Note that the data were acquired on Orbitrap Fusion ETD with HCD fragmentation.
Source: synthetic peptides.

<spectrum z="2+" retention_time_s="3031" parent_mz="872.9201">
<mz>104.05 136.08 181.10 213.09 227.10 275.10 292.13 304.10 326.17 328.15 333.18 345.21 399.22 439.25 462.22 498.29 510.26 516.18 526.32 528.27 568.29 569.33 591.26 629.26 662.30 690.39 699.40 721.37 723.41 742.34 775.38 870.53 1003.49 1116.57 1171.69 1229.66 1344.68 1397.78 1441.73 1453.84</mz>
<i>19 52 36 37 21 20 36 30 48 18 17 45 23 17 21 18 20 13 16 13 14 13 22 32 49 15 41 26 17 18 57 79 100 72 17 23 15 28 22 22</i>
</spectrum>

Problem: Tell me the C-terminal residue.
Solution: The residue is lysine (K).

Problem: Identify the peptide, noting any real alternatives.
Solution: MGDPDLLEVLAEEGEK
Confidence: almost certain, 99%

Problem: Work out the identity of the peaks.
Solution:
333.18  y3
462.22  y4
591.26  y5
662.30  y6
775.38  y7
1003.49  y9
1116.57  y10
1229.66  y11
1344.68  y12
721.37  y13^2
304.10  b3
516.18  b5
629.26  b6
742.34  b7
213.09  int(DP)
326.17  int(PDL)
439.25  int(PDLL)
568.29  int(PDLLE)
104.05  imm. M

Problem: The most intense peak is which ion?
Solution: m/z 1003.49 represents y9, namely the last 9 residues (EVLAEEGEK), charge 1+.

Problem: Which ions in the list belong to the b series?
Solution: b3, b5, b6 and b7.

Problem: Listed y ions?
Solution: y3, y4, y5, y6, y7, y9, y10, y11, y12 and y13.

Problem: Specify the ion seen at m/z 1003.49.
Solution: The annotation at m/z 1003.49 is y9, which stands for the last 9 residues (EVLAEEGEK), charge 1+.